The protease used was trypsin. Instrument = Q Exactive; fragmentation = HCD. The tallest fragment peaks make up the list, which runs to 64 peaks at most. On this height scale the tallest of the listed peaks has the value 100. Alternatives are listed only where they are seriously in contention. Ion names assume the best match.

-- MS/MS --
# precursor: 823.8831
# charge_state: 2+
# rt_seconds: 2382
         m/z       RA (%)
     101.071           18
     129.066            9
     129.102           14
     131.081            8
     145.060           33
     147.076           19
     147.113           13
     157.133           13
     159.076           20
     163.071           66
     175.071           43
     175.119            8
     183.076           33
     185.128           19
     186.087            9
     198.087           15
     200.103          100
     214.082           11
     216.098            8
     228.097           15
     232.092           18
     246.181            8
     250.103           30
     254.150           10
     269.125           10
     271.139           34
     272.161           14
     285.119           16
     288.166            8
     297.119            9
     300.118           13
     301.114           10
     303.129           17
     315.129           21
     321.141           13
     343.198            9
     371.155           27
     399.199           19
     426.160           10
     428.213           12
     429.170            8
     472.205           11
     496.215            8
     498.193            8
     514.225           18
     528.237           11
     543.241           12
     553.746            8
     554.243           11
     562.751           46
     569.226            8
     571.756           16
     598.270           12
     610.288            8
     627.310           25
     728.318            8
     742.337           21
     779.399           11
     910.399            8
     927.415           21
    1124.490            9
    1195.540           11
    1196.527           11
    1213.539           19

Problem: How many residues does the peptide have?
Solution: 17 amino acid residues.

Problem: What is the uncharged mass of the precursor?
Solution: The expression (m/z − 1.00728) × 2 evaluates to 1645.752 Da.

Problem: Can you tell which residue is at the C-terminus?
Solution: Glycine [G].

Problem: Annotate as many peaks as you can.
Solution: 163.07 y(2) | 250.10 y(3) | 321.14 y(4) | 200.10 b(2) | 271.14 b(3) | 399.20 b(4) | 514.23 b(5) | 627.31 b(6) | 742.34 b(7) | 927.42 b(9) | 1213.54 b(12) | 145.06 y(2)-H2O | 232.09 y(3)-H2O | 303.13 y(4)-H2O | 183.08 b(2)-NH3 | 496.22 b(5)-H2O | 610.29 b(6)-NH3 | 1124.49 b(11)-H2O | 1195.54 b(12)-H2O | 131.08 SA-CO internal | 147.08 SS-CO internal | 157.13 AI-CO internal | 159.08 SA internal | 175.07 SS internal | 185.13 AI internal | 186.09 GQ internal | 198.09 QS-H2O internal | 216.10 QS internal | 254.15 SAI-H2O internal | 272.16 SAI internal | 301.11 DGQ internal | 315.13 AQD internal | 343.20 SAIA internal | 428.21 AQDL internal | 429.17 DGQQ internal | 472.21 QDLD internal | 101.07 imm. Q

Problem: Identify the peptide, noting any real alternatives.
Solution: AQAQDLDGQQSAIASSG
Estimated probability: 99%
Alternative assignments: nothing close

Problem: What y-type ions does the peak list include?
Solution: y2, y3 and y4.

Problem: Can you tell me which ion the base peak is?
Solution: m/z 200.103 is labelled b(2), which refers to the first 2 residues (AQ), charge 1+.

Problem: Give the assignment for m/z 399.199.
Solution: mz=399.199; ion=b(4); description=the first 4 residues (AQAQ), charge 1+